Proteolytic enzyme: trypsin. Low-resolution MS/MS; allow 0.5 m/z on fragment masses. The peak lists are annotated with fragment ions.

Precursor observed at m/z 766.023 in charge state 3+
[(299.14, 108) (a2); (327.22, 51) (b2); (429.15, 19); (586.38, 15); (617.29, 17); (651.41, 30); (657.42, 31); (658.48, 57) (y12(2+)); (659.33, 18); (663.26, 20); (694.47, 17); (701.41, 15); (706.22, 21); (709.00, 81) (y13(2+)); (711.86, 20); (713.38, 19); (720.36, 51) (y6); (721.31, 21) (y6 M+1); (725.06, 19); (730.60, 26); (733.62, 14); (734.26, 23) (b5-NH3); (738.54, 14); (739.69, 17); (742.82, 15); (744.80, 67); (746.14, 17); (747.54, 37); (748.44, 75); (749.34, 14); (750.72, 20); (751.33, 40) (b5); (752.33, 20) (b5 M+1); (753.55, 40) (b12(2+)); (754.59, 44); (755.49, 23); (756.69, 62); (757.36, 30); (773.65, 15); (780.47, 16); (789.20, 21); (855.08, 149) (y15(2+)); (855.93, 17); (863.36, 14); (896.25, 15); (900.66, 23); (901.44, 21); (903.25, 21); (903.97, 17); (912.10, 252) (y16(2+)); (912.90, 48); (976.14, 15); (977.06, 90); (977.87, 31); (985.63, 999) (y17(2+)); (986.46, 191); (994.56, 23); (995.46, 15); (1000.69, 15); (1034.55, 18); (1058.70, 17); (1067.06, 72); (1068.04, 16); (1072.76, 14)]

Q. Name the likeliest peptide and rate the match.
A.
- YYFNYETGSHNEAPLTVYK - 0.99